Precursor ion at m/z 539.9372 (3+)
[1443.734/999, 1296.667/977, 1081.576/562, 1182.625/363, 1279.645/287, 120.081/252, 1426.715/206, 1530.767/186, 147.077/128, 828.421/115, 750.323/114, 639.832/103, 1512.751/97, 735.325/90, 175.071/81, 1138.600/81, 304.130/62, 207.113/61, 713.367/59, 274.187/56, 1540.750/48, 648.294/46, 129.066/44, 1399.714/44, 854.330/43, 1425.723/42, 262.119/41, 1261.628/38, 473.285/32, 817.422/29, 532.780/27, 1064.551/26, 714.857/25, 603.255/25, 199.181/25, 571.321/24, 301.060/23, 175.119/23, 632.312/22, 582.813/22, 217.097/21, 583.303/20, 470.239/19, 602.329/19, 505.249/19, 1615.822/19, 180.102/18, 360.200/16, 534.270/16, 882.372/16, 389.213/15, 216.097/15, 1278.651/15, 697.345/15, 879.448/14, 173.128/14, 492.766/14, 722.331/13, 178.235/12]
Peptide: SSFNTPRPEELQGR
Estimated probability: 99%
Molecular formula: C68H108N22O24
Share of listed intensity explained: 81%
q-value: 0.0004
Species: Trichoplusia ni
Specificity: one end was not made by the enzyme
Peaks accounted for:
[1443.734/999 [y12], 1296.667/977 [y11], 1081.576/562 [y9], 1182.625/363 [y10], 1279.645/287 [y11-NH3], 120.081/252 [immonium F], 1426.715/206 [y12-NH3], 1530.767/186 [y13], 147.077/128 [a2], 828.421/115 [y7], 750.323/114 [?], 639.832/103 [y11-H2O²⁺], 1512.751/97 [y13-H2O], 735.325/90 [?], 175.071/81 [b2], 1138.600/81 [?], 304.130/62 [b3-H2O], 207.113/61 [?], 713.367/59 [?], 274.187/56 [?], 1540.750/48 [?], 648.294/46 [?], 129.066/44 [?], 1399.714/44 [?], 854.330/43 [?], 1425.723/42 [y12-H2O], 262.119/41 [int. FN], 1261.628/38 [?], 473.285/32 [y4], 817.422/29 [?], 532.780/27 [y9-NH3²⁺], 1064.551/26 [y9-NH3], 714.857/25 [?], 603.255/25 [?], 199.181/25 [?], 571.321/24 [?], 301.060/23 [?], 175.119/23 [y1], 632.312/22 [?], 582.813/22 [y10-H2O²⁺], 217.097/21 [?], 583.303/20 [y10-NH3²⁺], 470.239/19 [?], 602.329/19 [y5], 505.249/19 [?], 1615.822/19 [?], 180.102/18 [?], 360.200/16 [y3], 534.270/16 [?], 882.372/16 [?], 389.213/15 [?], 216.097/15 [int. NT], 1278.651/15 [y11-H2O], 697.345/15 [?], 879.448/14 [?], 173.128/14 [?], 492.766/14 [y8²⁺], 722.331/13 [?], 178.235/12 [?]]

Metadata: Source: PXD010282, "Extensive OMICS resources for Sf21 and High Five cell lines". Organisms in this study: Spodoptera frugiperda and Trichoplusia ni. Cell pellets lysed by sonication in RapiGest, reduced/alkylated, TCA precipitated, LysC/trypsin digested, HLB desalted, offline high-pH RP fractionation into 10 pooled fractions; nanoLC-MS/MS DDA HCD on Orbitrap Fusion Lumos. The sample: strain: High Five; material: cells; extract: tryptic peptides, high pH reversed-phase prefractionated; method: MaxQuant Andromeda peak list, HCD FTMS. The peptides come from proteins digested with trypsin. Note that fragments of known charge are reported as if singly charged.